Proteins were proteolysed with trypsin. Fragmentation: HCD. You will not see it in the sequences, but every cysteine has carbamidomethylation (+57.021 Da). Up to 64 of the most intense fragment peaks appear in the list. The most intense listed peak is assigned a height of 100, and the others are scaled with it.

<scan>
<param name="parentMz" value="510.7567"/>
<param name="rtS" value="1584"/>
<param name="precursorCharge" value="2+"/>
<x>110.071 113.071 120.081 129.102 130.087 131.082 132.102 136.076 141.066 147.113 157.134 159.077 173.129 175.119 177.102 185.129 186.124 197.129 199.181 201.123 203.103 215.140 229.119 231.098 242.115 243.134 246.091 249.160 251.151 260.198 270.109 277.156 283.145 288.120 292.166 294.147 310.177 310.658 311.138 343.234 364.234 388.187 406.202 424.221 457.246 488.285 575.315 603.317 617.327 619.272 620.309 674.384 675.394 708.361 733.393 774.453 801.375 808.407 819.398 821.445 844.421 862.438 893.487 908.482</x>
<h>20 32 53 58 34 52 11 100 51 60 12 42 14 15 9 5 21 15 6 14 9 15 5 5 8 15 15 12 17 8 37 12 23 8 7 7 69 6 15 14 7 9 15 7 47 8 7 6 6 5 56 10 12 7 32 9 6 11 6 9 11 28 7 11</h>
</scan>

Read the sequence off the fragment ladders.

Precursor (2+) at m/z 510.7567: neutral mass 1019.499 Da.

y series, C-terminal end first, starting from the mass of water plus a proton (19.018):
y1 147.113: +128.095 = K
y2 310.177: +163.064 = Y
y3 457.246: +147.069 = F
y4 620.309: +163.063 = Y
y5 733.393: +113.084 = L/I
y6 862.438: +129.045 = E
Whole peptide (MH+) minus the last y ion: 158.07 = a gap, perhaps A + S, or G + T

For the b series, read from the N-terminus and start from a proton (1.007):
b2 159.077: +158.070 = a gap, perhaps A + S, or G + T
b3 288.120: +129.043 = E

That gives [158.070 Da]ELYFYK; these steps do not settle the rest. Each L may be isoleucine.

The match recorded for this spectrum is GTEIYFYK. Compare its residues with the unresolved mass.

GT weighs 158.069, for the gap of 158.070.
The peptide's calculated mass is 1019.496 Da.

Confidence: confident
Annotated peaks:
- F immonium, 120.081
- y1-H2O, 129.102
- y1-NH3, 130.087
- a2, 131.082
- Y immonium, 136.076
- b2-H2O, 141.066
- y1, 147.113
- b2, 159.077
- int TE-CO, 203.103
- int EI-CO, 215.140
- int TE, 231.098
- int EI, 243.134
- int IY-CO, 249.160
- b3-H2O, 270.109
- int IY, 277.156
- int YF-CO, 283.145
- b3, 288.120
- y2-H2O, 292.166
- y2, 310.177
- y4^2+, 310.658
- int YF, 311.138
- int IYF, 424.221
- y3, 457.246
- y4, 620.309
- y5, 733.393
- y6-H2O, 844.421
- y6, 862.438